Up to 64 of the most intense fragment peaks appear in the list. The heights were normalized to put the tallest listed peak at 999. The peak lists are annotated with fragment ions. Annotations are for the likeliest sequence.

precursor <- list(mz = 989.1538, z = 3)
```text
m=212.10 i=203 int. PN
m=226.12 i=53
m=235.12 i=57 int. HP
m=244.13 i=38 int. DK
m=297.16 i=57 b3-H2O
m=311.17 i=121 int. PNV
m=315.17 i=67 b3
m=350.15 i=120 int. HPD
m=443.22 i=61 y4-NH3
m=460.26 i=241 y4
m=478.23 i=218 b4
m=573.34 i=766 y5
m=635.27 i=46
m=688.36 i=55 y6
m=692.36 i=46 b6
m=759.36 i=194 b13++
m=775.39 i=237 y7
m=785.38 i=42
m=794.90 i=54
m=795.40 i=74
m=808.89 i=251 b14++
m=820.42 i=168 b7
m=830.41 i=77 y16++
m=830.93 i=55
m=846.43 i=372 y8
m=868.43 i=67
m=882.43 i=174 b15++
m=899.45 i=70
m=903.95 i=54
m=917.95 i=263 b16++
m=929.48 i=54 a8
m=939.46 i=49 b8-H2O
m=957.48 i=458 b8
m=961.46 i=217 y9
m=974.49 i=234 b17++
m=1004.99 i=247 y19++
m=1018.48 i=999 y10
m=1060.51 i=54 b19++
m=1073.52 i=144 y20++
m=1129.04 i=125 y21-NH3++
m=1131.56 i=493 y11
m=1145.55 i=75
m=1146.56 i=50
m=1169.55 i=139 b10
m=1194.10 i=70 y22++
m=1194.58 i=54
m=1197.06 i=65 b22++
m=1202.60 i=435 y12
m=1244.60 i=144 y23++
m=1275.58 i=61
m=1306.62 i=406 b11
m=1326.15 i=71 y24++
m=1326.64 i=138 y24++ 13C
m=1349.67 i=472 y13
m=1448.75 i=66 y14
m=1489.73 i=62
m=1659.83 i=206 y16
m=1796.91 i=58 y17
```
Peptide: ADKYTLQHPDHPNVFALGDASDLPTSR, near certain
Modifications: none | Theoretical neutral mass: 2964.4366 Da | Error: +1.0 ppm | Matched intensity: 92% | Bond coverage: 19 of 26 | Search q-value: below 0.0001 | Source protein: FAD/NAD(P)-binding domain-containing protein (MXAN_0181, Q1DFV9) | Protein positions: 325-351 | Organism: Myxococcus xanthus | Measured neutral mass: 2964.440 Da

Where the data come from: In terms of species, the sample is from Myxococcus xanthus DK 1622. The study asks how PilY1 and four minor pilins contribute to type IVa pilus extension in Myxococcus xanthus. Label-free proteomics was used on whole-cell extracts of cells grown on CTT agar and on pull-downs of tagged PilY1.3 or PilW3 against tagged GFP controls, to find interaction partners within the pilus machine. Recorded for this sample: strain: DK1622 derivative. The proteins had been digested by trypsin. The instrument in this experiment was Q Exactive.